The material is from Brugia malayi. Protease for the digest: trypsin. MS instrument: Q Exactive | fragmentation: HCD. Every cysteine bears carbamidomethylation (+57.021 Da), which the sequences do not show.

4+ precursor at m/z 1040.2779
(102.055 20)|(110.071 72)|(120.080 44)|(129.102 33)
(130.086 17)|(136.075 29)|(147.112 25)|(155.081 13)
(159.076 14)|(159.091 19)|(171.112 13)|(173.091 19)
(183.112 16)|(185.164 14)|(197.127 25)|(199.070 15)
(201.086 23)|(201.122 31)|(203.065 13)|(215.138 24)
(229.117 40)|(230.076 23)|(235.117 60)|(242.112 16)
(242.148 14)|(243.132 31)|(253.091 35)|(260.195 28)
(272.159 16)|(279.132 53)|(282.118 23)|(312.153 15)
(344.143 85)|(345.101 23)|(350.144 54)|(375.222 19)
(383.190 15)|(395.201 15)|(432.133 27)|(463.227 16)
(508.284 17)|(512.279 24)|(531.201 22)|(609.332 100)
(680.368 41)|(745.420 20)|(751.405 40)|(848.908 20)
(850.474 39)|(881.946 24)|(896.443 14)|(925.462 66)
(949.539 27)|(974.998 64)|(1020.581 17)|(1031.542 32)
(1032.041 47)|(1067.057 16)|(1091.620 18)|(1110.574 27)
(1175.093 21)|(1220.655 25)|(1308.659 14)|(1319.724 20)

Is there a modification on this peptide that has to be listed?
No.

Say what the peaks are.
147.112 (y1), 260.195 (y2), 375.222 (y3), 512.279 (y4), 609.332 (y5), 680.368 (y6), 751.405 (y7), 850.474 (y8), 949.539 (y9), 1020.581 (y10), 1091.620 (y11), 1220.655 (y12), 1319.724 (y13), 881.946 (y17++), 925.462 (y18++), 974.998 (y19++), 1031.542 (y20++), 1067.057 (y21++), 1110.574 (y22++), 1175.093 (y23++), 229.117 (b2), 344.143 (b3), 1308.659 (b12), 848.908 (b16++), 129.102 (y1-H2O), 130.086 (y1-NH3), 896.443 (b17-H2O++), 201.122 (a2), 155.081 (int(TA-H2O)), 159.076 (int(SA)), 171.112 (int(AV)), 173.091 (int(TA)), 201.086 (int(AE)), 203.065 (int(SD)), 215.138 (int(EI-CO)), 230.076 (int(DN)), 235.117 (int(PH)), 242.148 (int(AAV)), 243.132 (int(EI)), 253.091 (int(HD)), 272.159 (int(SAL)), 282.118 (int(SGH)), 345.101 (int(DND)), 350.144 (int(PHD)), 395.201 (int(SGHL)), 432.133 (int(SDND)), 463.227 (int(PHDI)), 102.055 (imm(E)), 110.071 (imm(H)), 1032.041 (y20++ isotope)

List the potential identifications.
IDDLMNVSGHLLSTAEIESALVSDNDVVEAAVVAAPHDIK
Match confidence: firm, 99%
Lower-ranked matches: none found

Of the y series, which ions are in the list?
y1, y2, y3, y4, y5, y6, y7, y8, y9, y10, y11, y12, y13, y17, y18, y19, y20, y21, y22 and y23.

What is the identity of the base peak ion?
m/z 609.332 represents y5, namely the last 5 residues (PHDIK), charge 1+.